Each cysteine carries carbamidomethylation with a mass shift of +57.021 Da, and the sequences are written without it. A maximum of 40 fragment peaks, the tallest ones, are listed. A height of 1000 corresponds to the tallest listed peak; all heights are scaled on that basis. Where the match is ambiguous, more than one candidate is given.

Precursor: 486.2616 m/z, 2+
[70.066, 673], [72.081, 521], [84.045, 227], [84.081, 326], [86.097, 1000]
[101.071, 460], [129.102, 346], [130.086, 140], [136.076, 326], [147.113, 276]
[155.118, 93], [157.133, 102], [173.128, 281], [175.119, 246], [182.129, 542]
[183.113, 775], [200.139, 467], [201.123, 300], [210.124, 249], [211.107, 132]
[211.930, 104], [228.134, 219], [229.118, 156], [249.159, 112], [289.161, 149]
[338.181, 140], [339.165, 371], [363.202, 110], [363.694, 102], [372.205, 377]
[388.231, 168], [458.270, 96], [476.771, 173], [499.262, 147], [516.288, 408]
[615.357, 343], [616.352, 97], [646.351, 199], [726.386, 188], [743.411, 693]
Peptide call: LDPNNSLAK, 0.90
Modifications: none; Calculated mass: 970.5084 Da; Precursor error: +0.3 ppm; Intensity explained: 45%; Measured neutral mass: 970.509 Da
Ion assignments: imm. L/I at 86.097 | y7 at 743.411 | imm. P at 70.066 | y2-H2O at 200.139 | y7++ at 372.205 | y1-H2O at 129.102 | imm. K-NH3 at 84.081 | a2 at 201.123 | y1 at 147.113 | y6 at 646.351 | b2 at 229.118 | y1-NH3 at 130.086 | b2-H2O at 211.107 | y7-H2O++ at 363.202 | y7-NH3++ at 363.694

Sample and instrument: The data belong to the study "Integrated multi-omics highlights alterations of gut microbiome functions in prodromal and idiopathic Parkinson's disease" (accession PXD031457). Sample conditions: organism: human gut metagenome; material: feces. The enzyme used for digestion was trypsin. Mass spectrometer used: Q Exactive HF.